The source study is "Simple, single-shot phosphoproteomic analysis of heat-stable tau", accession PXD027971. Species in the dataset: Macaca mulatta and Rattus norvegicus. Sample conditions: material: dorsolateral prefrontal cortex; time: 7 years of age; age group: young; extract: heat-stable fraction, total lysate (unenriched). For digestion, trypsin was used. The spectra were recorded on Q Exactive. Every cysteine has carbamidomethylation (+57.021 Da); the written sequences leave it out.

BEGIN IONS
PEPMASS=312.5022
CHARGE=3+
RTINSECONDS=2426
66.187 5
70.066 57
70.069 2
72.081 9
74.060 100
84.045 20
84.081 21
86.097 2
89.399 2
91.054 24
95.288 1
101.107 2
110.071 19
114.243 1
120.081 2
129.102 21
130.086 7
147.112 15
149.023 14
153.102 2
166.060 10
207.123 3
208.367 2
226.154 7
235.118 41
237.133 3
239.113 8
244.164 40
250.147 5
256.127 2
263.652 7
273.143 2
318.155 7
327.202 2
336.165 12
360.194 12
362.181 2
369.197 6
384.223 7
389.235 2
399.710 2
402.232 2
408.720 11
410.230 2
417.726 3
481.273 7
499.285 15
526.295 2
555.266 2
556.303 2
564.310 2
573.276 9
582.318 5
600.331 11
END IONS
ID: TPHTPGTPK, 99%
Formula: C41H66N12O13
Mass error: -2.6 ppm
Intensity explained: 78%
Bond coverage: 7 of 8
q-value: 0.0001
Peak assignments:
P immonium 70.07
y1²⁺ 74.06
K-NH3 immonium 84.08
K immonium 101.11
H immonium 110.07
y1-H2O 129.10
y1-NH3 130.09
y1 147.11
PH-CO internal 207.12
y2-H2O 226.15
PH internal 235.12
HT internal 239.11
y2 244.16
y5²⁺ 250.15
TPG internal 256.13
b3-H2O 318.16
y3-H2O 327.20
b3 336.17
y7-H2O²⁺ 360.19
y7²⁺ 369.20
y4-H2O 384.22
y4 402.23
y8-H2O²⁺ 408.72
y8²⁺ 417.73
y5-H2O 481.27
y5 499.29
b6-H2O 573.28
y6-H2O 582.32
y6 600.33